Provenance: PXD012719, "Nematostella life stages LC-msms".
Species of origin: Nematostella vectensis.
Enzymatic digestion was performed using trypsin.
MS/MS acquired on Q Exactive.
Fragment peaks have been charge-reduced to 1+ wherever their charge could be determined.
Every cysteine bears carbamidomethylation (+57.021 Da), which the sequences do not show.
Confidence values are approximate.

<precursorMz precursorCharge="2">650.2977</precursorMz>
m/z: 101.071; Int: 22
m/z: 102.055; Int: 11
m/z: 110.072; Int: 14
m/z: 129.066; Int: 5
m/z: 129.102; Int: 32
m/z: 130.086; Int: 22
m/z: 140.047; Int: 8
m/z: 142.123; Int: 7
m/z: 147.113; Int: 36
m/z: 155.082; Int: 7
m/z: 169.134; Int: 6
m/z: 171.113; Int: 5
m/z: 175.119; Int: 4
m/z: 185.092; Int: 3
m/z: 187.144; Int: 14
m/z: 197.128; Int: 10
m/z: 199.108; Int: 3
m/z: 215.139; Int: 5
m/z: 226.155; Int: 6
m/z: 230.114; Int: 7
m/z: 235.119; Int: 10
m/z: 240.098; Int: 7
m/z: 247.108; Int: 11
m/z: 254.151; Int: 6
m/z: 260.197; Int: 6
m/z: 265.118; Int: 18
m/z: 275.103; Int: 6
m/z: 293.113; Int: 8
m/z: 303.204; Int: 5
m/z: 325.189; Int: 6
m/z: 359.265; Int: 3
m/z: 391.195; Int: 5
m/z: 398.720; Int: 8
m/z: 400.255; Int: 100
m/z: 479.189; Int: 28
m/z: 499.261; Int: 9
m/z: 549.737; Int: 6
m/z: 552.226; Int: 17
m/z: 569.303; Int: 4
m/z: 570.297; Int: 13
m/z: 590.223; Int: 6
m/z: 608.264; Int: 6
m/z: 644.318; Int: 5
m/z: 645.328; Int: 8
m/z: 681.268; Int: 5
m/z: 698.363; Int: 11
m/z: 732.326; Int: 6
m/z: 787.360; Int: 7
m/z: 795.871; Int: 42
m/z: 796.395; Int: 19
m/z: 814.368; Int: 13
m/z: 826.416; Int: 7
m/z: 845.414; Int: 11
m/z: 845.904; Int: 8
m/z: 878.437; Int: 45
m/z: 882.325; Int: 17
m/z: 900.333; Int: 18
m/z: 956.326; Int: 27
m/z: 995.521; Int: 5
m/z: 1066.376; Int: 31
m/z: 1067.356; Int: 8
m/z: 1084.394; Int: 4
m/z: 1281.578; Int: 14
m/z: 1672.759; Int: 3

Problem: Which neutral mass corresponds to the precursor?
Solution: In daltons, 1298.581, from (m/z − 1.00728) × 2.

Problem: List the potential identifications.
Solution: EYEPHEDPGVK
Probability correct: 99%
Not ruled out: none close

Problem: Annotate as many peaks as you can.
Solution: 102.055 -> a1 | 110.072 -> Imm-H | 129.102 -> y1-18 | 130.086 -> y1-17 | 147.113 -> y1 | 254.151 -> int(PGV) | 265.118 -> a2 | 275.103 -> b2-18 | 293.113 -> b2 | 303.204 -> y3 | 391.195 -> y7^2 | 400.255 -> y4 | 479.189 -> int(PHED) | 878.437 -> y8 | 882.325 -> b7-18 | 900.333 -> b7

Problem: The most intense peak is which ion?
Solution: The identity of the m/z 400.255 peak is y4: the last 4 residues (PGVK), charge 1+.

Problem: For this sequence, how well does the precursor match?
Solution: With a calculated m/z of 650.2962, the error comes to +2.3 ppm.

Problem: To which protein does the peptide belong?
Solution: Transaldolase (NEMVEDRAFT_v1g177058, A7RF51), residues 195 to 205.

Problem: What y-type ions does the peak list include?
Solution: y1, y3, y4, y7 and y8.